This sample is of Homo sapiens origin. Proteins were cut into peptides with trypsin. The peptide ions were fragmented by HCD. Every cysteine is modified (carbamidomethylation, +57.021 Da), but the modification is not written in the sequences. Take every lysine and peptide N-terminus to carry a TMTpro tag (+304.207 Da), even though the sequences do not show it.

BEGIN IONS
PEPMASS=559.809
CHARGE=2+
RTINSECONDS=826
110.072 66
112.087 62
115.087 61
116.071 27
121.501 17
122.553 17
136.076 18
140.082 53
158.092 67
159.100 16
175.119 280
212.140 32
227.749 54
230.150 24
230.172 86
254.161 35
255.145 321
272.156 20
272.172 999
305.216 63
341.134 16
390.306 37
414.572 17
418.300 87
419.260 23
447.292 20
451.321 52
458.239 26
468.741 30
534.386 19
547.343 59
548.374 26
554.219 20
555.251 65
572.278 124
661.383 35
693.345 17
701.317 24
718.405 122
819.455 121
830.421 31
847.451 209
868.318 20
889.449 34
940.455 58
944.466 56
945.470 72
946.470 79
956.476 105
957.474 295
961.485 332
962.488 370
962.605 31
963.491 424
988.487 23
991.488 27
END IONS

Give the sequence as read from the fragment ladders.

In neutral form, the 2+ precursor at m/z 559.809 has a mass of 1117.603 Da.

The y ladder begins at 19.018 (water plus a proton) and is read from the C-terminus:
y1 175.119: +156.101 = R
y2 272.172: +97.053 = P
y ion 458.239: +186.067 = a mass that would fit W, or A + D, or E + G
y ion 572.278: +114.039 = N
y ion 701.317: +129.039 = E
Mass difference, last y ion to MH+: 417.29 = L/I with the terminal +304.21

b-ion series, N-terminus onward, starting at 1.007 (a proton):
b1 418.300: +417.293 = L/I with the terminal +304.21
b2 547.343: +129.043 = E
b3 661.383: +114.040 = N
b4 718.405: +57.022 = G
b5 847.451: +129.046 = E
MH+ minus water minus the last b ion: 253.15 = a mass that would fit P + R

LENGEPR matches; calculated mass 1117.605 Da. The masses do not tell L from I, so that choice is not read from the ladders.

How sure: 99%
Assignments: 112.087 = Imm-R-NH3 | 158.092 = y1-NH3+ | 175.119 = y1+ | 254.161 = y2-H2O+ | 255.145 = y2-NH3+ | 272.172 = y2+ | 305.216 = intact tag | 390.306 = a1+ | 418.300 = b1+ | 458.239 = y4+ | 547.343 = b2+ | 555.251 = y5-NH3+ | 572.278 = y5+ | 661.383 = b3+ | 701.317 = y6+ | 718.405 = b4+ | 819.455 = a5+ | 830.421 = b5-NH3+ | 847.451 = b5+